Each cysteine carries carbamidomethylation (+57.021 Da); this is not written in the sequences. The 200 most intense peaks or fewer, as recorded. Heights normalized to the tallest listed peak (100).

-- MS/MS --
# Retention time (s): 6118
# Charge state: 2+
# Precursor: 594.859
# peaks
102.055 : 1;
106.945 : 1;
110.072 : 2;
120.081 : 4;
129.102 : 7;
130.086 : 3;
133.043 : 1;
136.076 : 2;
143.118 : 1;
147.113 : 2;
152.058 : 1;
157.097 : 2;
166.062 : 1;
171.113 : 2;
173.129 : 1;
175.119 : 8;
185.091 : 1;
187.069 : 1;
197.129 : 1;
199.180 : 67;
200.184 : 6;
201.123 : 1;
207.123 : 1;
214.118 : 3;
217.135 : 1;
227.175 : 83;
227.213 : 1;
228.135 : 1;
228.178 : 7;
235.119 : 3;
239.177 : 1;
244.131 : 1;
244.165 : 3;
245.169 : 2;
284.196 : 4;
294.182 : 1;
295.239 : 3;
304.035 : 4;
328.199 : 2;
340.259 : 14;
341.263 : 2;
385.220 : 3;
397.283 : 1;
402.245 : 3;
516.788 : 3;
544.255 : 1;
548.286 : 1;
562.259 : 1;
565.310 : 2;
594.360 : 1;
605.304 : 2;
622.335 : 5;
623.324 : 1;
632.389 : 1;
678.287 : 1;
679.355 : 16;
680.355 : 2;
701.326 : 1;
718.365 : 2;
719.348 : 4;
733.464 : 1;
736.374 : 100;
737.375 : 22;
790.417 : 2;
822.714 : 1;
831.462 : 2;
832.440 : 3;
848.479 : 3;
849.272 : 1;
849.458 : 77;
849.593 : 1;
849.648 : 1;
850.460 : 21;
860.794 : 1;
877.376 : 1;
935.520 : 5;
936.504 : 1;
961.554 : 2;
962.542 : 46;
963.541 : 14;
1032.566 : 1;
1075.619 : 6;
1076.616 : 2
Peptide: ILILGGGYGGLR
Chance of being right: 0.99
Other contenders: -
Calculated monoisotopic mass: 1187.7026 Da
Share of listed intensity explained: 84%
Bond coverage: 9 of 11
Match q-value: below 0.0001
Measured neutral mass: 1187.703 Da
Residues the ladder does not order: G9-L11
Labelled peaks: y8 736.374, b2 227.175, y9 849.458, a2 199.180, y10 962.542, y8 isotope 737.375, y9 isotope 850.460, y7 679.355, y10 isotope 963.541, b3 340.259, y1 175.119, b2 isotope 228.178, a2 isotope 200.184, y11 1075.619, y6 622.335, y8-NH3 719.348, int. ILG 284.196, y4-NH3 385.220, y4 402.245, y7 isotope 680.355, y11 isotope 1076.616, y3-NH3 328.199, y5 565.310, b3 isotope 341.263, int. LG 171.113, y6-NH3 605.304, Imm-Y 136.076, y5-NH3 548.286, int. LGG 228.135, int. LG-CO 143.118, int. LILG 397.283

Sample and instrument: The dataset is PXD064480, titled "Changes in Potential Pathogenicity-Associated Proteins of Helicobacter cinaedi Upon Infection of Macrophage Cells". Sample: Helicobacter cinaedi CCUG 18818 = ATCC BAA-847. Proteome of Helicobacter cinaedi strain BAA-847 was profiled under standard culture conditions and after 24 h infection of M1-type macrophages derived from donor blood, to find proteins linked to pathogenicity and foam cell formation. Recorded for this sample: strain: ATCC BAA-847. Protease used: trypsin. MS instrument: Q Exactive HF.